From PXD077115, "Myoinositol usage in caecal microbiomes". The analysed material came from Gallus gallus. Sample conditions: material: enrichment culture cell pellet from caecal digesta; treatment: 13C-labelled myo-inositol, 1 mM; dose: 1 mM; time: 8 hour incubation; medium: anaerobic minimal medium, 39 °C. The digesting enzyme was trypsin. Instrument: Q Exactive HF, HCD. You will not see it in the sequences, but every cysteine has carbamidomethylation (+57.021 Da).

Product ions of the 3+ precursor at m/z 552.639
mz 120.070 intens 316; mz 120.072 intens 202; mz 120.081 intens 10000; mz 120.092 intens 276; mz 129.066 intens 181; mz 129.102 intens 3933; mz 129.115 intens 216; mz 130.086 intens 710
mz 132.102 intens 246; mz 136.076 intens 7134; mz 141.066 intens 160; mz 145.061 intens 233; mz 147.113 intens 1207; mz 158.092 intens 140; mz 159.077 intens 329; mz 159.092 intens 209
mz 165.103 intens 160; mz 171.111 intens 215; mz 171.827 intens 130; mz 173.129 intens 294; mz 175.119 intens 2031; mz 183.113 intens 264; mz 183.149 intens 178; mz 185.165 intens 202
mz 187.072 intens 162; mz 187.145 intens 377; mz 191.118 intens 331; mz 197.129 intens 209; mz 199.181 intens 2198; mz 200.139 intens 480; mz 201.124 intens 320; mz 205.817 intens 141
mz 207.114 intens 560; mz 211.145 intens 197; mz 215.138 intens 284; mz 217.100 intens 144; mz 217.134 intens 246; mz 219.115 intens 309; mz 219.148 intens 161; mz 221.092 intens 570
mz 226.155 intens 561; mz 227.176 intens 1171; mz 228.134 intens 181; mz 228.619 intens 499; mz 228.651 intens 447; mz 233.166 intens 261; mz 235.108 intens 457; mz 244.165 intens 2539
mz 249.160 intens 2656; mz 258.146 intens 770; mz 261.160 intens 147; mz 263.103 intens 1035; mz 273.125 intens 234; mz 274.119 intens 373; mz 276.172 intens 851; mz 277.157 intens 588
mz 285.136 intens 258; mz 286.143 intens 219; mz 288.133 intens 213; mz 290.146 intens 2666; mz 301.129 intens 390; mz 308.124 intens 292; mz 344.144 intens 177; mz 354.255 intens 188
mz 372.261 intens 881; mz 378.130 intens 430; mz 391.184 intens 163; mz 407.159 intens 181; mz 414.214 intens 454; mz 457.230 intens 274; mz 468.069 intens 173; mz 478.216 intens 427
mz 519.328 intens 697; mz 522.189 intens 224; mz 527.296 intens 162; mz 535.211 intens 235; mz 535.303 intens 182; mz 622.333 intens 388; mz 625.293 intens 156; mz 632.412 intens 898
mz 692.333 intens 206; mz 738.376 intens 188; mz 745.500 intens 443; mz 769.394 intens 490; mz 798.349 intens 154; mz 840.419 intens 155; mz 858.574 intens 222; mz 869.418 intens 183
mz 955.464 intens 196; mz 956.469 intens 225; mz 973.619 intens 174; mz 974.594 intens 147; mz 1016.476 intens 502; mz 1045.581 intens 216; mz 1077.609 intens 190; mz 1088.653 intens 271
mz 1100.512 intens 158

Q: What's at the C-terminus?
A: Lysine (K)

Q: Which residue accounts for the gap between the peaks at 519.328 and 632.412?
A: Gap 113.084: leucine or isoleucine (L/I), residue mass 113.084.

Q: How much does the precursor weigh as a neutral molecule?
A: 1654.895 Da, the result of (m/z minus 1.00728) times 3.

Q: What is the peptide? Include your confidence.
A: IYGSFDDLLLFKPK, probability 0.99

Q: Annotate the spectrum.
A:
mz,ion
120.081,F immonium
136.076,Y immonium
129.102,y1-H2O
249.160,a2
244.165,y2
199.181,int. LL-CO
147.113,y1
227.176,int. LL
263.103,int. FD
632.412,y5
372.261,y3
276.172,int. FK
130.086,y1-NH3
519.328,y4
277.157,b2
221.092,int. YG
226.155,y2-H2O
207.114,int. SF-CO
235.108,int. SF
745.500,y6
378.130,int. FDD
308.124,int. YGS
457.230,int. DDLL
1088.653,y9
233.166,int. LF-CO
145.061,int. GS
858.574,y7
407.159,int. GSFD
344.144,int. DDL
973.619,y8
261.160,int. LF